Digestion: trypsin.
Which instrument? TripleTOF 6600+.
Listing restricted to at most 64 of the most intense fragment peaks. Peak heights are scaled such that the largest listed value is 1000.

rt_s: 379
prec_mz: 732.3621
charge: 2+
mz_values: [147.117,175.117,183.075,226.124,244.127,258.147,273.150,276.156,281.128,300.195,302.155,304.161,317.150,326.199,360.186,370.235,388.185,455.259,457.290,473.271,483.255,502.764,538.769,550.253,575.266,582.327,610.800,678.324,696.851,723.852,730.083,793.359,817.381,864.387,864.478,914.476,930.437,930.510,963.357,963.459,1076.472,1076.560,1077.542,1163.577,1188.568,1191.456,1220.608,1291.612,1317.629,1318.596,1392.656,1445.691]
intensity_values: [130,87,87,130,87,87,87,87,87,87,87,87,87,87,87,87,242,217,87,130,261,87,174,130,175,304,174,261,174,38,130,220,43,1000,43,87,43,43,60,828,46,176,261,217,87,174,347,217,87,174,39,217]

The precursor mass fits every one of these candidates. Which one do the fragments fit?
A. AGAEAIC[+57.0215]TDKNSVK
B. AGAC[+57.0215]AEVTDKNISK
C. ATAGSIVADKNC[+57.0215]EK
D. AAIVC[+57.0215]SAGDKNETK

Answer: C

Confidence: very high
Matched peaks: y(2) (276.156) | y(5) (678.324) | y(6) (793.359) | y(7) (864.387) | y(8) (963.459) | y(9) (1076.560) | y(9)^2 (538.769) | y(10) (1163.577) | y(11) (1220.608) | y(11)^2 (610.800) | y(12) (1291.612) | y(13) (1392.656) | y(13)^2 (696.851) | b(3) (244.127) | b(5) (388.185) | b(12) (1188.568) | b(13) (1317.629) | y(2)-H2O (258.147) | b(6)-H2O (483.255) | b(7)-H2O (582.327) | a(5) (360.186) | precursor-NH3^2 (723.852) | internal-SIV (300.195)